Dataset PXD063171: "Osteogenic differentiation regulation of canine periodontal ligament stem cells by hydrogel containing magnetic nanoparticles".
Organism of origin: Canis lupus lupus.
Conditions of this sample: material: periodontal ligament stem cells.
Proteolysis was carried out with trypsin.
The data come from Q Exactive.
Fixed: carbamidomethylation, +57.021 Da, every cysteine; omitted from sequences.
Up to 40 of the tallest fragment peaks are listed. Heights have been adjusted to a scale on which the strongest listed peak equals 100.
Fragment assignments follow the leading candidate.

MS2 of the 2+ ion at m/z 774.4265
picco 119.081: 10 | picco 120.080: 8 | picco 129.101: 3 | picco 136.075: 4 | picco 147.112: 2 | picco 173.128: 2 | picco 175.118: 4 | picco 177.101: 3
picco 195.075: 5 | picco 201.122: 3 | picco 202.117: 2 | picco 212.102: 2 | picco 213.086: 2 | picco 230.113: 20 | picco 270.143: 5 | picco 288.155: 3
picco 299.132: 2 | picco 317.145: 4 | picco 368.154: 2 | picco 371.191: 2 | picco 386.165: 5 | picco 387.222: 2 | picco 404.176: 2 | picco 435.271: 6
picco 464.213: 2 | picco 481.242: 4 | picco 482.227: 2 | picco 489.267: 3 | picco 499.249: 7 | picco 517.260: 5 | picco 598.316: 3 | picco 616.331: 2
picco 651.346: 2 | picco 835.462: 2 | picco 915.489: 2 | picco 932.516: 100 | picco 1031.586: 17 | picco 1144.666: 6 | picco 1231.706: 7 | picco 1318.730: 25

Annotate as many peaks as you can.
120.080 imm. F | 173.128 int SL-CO | 175.118 y1 | 201.122 int SL | 202.117 a2 | 212.102 b2-H2O | 213.086 b2-NH3 | 230.113 b2 | 270.143 int SSL-H2O | 288.155 int SSL | 299.132 b3-H2O | 317.145 b3 | 386.165 b4-H2O | 387.222 int SSLV | 404.176 b4 | 435.271 y3 | 489.267 a5 | 499.249 b5-H2O | 517.260 b5 | 598.316 b6-H2O | 616.331 b6 | 651.346 y5 | 835.462 y7 | 915.489 y8-NH3 | 932.516 y8 | 1031.586 y9 | 1144.666 y10 | 1231.706 y11 | 1318.730 y12

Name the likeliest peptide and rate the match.
TQSSLVPALTDFIR
Posterior probability: 0.99